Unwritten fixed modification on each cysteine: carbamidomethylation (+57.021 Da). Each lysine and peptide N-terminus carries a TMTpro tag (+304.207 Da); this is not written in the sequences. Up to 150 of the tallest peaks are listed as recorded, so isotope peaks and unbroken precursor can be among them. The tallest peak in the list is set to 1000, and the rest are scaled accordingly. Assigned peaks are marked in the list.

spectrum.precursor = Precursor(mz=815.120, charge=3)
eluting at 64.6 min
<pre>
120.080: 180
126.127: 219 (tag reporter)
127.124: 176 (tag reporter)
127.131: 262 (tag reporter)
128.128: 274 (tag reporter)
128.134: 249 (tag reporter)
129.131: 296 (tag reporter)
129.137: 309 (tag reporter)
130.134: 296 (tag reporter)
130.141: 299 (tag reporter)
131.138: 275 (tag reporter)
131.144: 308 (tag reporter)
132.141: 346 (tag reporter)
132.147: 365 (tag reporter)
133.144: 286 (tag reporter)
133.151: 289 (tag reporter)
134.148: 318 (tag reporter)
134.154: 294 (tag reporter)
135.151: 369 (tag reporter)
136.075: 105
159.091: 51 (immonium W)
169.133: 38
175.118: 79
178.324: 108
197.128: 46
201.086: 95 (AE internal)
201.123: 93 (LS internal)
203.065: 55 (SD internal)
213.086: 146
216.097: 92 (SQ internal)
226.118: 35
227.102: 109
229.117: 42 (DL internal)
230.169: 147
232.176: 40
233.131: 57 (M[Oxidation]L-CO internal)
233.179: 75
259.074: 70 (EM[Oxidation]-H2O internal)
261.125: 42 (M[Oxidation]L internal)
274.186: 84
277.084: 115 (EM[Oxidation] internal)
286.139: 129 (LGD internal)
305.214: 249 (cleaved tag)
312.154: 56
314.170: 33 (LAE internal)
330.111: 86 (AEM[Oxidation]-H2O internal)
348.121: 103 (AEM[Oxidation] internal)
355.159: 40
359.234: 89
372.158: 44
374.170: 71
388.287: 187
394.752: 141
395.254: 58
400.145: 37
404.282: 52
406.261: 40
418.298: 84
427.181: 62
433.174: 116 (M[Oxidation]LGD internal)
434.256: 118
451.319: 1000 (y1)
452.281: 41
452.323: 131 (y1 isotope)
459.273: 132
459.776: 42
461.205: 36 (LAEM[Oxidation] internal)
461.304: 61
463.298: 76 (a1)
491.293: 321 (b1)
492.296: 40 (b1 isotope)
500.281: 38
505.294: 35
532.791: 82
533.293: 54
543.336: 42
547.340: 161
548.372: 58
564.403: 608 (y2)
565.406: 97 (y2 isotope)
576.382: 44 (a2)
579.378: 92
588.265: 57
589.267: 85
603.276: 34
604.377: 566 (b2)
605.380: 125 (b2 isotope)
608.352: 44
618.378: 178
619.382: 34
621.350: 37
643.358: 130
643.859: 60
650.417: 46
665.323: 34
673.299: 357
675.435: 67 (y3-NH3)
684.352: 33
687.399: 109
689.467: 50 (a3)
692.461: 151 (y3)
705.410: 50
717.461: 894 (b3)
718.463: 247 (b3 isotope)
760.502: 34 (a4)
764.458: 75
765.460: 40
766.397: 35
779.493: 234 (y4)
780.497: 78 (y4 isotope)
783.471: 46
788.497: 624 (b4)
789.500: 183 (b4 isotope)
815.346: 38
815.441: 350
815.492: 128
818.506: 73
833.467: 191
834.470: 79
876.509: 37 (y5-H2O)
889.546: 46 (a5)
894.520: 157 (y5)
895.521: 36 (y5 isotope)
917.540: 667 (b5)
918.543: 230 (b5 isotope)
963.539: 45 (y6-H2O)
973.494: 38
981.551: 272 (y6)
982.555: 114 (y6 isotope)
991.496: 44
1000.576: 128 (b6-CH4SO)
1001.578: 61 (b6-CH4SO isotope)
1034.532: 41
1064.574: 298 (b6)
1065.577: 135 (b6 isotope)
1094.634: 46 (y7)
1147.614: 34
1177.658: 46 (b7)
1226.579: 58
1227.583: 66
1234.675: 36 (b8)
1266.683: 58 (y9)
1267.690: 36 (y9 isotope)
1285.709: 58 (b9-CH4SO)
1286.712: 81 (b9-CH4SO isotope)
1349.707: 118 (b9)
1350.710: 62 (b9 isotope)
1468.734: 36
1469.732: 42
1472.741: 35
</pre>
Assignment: WLLAEM[Oxidation]LGDLSDSQLK
ID confidence: fairly high, 90%
Theoretical neutral mass: 2442.3325 Da; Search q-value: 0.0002; Order taken from the database: none

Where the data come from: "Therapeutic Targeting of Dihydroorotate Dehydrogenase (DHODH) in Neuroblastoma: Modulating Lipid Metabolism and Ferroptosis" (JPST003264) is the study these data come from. Sample organism: Homo sapiens. Sample conditions: strain: SK-N-BE(2)C; material: cells; medium: DMEM with 10% fetal bovine serum; mixed conditions: Regorafenib vs DMSO vehicle, DHODH shRNA knockdown vs LacZ control; fraction: fraction 7. The protease here was trypsin. Acquisition details: instrument Orbitrap Fusion Lumos, fragmentation HCD.